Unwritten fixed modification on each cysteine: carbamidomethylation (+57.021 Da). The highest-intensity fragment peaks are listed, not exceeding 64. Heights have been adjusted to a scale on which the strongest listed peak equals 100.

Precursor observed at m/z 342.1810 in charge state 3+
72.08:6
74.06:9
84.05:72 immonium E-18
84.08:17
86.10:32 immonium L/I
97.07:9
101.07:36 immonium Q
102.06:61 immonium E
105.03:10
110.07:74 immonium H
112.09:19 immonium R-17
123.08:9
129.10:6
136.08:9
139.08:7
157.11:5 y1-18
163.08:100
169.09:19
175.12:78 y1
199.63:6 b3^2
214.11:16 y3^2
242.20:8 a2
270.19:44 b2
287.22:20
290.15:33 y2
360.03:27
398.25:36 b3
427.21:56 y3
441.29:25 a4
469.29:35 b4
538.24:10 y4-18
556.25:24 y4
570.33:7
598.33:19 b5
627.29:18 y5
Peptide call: RLQAEHDR [99%]
Modifications: none
Molecular formula: C41H69N17O14
Monoisotopic mass: 1023.5210 Da
Mass error: +0.2 ppm
Backbone bonds with an ion: 6 of 7
Protein: ERC protein 2 (Erc2, Q6PH08)
Position in protein: 265-272
Measured neutral mass: 1023.521 Da

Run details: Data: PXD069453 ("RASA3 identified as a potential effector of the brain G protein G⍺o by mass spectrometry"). Sample origin: Mus musculus. Conditions of this sample: material: whole brain lysate immunoprecipitate; treatment: control IgG IP; extract: gel plug in-gel tryptic digest. Proteins were cut into peptides with trypsin. MS used: Q Exactive Plus.